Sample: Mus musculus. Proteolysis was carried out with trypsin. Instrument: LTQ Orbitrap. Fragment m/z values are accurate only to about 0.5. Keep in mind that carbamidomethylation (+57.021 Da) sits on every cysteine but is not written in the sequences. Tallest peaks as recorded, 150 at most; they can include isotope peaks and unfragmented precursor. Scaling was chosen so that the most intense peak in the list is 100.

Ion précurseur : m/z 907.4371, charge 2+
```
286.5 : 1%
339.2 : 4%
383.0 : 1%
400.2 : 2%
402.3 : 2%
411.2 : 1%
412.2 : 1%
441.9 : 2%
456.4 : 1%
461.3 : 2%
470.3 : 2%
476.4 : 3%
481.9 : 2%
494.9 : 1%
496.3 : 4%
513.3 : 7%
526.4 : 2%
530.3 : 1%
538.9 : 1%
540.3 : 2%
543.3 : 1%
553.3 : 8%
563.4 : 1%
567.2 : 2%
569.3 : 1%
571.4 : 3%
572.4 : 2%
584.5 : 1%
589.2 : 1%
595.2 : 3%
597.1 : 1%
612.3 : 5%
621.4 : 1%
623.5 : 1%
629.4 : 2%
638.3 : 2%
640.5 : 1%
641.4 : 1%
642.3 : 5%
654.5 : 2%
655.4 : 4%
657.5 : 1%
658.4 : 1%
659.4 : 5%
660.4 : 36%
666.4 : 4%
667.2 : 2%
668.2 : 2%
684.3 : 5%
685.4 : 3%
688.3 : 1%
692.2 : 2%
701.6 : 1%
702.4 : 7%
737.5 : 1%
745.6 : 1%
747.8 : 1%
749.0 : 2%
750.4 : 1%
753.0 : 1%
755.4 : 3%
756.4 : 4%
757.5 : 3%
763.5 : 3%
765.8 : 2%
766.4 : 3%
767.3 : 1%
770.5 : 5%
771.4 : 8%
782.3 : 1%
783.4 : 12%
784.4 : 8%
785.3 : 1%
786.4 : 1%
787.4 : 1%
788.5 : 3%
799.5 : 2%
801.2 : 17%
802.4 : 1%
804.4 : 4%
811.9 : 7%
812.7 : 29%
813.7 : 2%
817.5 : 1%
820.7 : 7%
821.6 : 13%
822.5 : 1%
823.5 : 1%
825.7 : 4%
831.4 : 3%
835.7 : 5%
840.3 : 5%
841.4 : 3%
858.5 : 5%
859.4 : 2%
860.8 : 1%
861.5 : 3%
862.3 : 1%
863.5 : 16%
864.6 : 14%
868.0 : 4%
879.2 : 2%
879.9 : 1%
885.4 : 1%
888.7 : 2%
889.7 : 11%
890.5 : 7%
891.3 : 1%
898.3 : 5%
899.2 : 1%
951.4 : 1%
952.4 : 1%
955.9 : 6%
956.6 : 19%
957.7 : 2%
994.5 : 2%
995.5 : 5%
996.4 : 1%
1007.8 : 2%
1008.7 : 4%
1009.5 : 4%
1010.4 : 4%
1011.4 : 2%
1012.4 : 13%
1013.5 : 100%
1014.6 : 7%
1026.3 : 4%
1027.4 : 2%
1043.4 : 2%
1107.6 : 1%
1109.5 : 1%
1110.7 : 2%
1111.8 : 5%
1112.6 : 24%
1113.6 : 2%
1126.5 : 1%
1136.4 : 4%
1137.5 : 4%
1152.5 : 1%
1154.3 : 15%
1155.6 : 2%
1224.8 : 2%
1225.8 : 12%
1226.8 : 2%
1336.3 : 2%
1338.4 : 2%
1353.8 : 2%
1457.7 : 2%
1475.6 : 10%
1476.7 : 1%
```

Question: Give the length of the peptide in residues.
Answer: 16 amino acid residues.

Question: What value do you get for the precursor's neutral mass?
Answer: The calculation (m/z − 1.00728) × 2 returns 1812.860 Da.

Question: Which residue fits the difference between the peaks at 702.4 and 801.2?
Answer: Subtraction gives 98.8, which matches the residue mass of valine (V) (99.1).

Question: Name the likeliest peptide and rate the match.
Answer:
  GDQCQLVGPAQPSHWK(+6) (very strong)

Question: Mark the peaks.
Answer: 339.2 (y(2)), 476.4 (y(3)), 660.4 (y(5)), 788.5 (y(6)), 956.6 (y(8)), 1013.5 (y(9)), 1112.6 (y(10)), 1225.8 (y(11)), 1353.8 (y(12)), 821.6 (y(14)²⁺), 702.4 (b(6)), 801.2 (b(7)), 858.5 (b(8)), 1154.3 (b(11)), 1475.6 (b(14)), 642.3 (y(5)-H2O), 770.5 (y(6)-H2O), 771.4 (y(6)-NH3), 995.5 (y(9)-H2O), 812.7 (y(14)-H2O²⁺), 684.3 (b(6)-H2O), 783.4 (b(7)-H2O), 1137.5 (b(11)-NH3), 1457.7 (b(14)-H2O), 802.4 (b(7)+i), 957.7 (y(8)+i), 996.4 (y(9)-H2O+i), 1014.6 (y(9)+i), 1113.6 (y(10)+i), 1226.8 (y(11)+i), 1476.7 (b(14)+i)

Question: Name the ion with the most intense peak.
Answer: It is y(9) at m/z 1013.5: the last 9 residues (GPAQPSHWK), charge 1+.

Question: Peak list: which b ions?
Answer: b6, b7, b8, b11 and b14.